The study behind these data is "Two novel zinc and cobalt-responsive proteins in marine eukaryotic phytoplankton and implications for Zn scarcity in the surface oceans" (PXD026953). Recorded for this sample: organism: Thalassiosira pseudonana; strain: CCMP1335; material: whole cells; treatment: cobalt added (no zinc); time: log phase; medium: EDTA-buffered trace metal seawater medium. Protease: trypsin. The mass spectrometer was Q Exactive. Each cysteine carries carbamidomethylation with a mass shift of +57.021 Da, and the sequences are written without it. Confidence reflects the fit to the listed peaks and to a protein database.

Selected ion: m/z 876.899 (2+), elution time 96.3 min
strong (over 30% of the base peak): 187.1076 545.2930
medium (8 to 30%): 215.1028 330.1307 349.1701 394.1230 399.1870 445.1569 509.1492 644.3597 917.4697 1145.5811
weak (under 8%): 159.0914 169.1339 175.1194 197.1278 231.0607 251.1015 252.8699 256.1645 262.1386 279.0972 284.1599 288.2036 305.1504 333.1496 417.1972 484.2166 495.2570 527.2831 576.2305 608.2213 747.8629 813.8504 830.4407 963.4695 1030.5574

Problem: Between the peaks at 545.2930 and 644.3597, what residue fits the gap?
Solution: A difference of 99.0667 is observed; it matches valine (V), residue mass 99.0684.

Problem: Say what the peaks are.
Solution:
| m/z | ion |
|---|---|
| 159.0914 | imm W |
| 169.1339 | internal VP-28 |
| 187.1076 | a2 |
| 197.1278 | internal VP |
| 215.1028 | b2 |
| 231.0607 | internal DD |
| 251.1015 | internal DY-28 |
| 262.1386 | y2 |
| 279.0972 | internal DY |
| 284.1599 | internal PVS |
| 330.1307 | b3 |
| 349.1701 | y3 |
| 394.1230 | internal DDY |
| 399.1870 | internal PVSD |
| 445.1569 | b4 |
| 509.1492 | internal DDYD |
| 527.2831 | y5-18 |
| 545.2930 | y5 |
| 608.2213 | b5 |
| 644.3597 | y6 |
| 830.4407 | y7 |
| 917.4697 | y8 |
| 1030.5574 | y9 |
| 1145.5811 | y10 |

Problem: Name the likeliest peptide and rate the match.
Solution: DVDDYDLSWVPVSDK
Match probability: 99%
Other candidates: none close

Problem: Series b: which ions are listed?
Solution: b2, b3, b4 and b5.

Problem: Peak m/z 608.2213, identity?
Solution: Identity of m/z 608.2213: b5 - the first 5 residues (DVDDY), charge 1+.